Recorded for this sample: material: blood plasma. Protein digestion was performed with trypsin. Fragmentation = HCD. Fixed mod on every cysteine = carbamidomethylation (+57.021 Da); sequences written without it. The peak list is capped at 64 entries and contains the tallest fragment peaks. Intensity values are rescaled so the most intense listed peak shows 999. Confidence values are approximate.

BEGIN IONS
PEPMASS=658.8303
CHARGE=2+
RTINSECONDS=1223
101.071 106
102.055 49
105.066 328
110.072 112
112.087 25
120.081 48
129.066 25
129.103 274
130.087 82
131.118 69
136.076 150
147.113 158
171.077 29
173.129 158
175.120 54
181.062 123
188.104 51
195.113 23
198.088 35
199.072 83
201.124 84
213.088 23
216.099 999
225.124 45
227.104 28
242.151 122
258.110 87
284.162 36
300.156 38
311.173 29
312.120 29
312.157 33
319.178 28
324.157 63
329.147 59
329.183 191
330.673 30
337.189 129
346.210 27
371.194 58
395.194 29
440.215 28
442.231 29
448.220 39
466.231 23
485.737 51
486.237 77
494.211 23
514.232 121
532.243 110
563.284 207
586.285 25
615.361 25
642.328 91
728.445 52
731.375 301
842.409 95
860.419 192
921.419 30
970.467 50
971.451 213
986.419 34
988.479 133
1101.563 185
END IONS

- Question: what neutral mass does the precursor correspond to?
  The expression (m/z − 1.00728) × 2 evaluates to 1315.646 Da.

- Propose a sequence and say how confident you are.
  SQLQEAPPEW(kyn)K
Assignment confidence: 0.90

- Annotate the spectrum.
  147.113: y1+; 337.189: y2+; 466.231: y3+; 563.284: y4+; 330.673: y5++; 731.375: y6+; 860.419: y7+; 988.479: y8+; 1101.563: y9+; 216.099: b2+; 329.183: b3+; 586.285: b5+; 129.103: y1-H2O+; 130.087: y1-NH3+; 319.178: y2-H2O+; 448.220: y3-H2O+; 642.328: y5-H2O+; 842.409: y7-H2O+; 970.467: y8-H2O+; 971.451: y8-NH3+; 485.737: y8-H2O++; 198.088: b2-H2O+; 199.072: b2-NH3+; 311.173: b3-H2O+; 312.157: b3-NH3+; 440.215: b4-NH3+; 188.104: a2+; 195.113: internal-PP; 227.104: internal-PE; 242.151: internal-QL; 258.110: internal-QE; 324.157: internal-PPE; 329.147: internal-QEA; 371.194: internal-LQE; 395.194: internal-EAPP; 442.231: internal-LQEA; 514.232: internal-PPEW(kyn); 101.071: Q immonium; 102.055: E immonium

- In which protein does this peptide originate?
  Fibrinogen alpha chain (Fga, E9PV24), residues 240 to 250.

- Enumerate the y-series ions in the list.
  y1, y2, y3, y4, y5, y6, y7, y8 and y9.

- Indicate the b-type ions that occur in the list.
  b2, b3 and b5.

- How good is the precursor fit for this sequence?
  Taking 658.8277 as the calculated m/z, the error equals +4.0 ppm.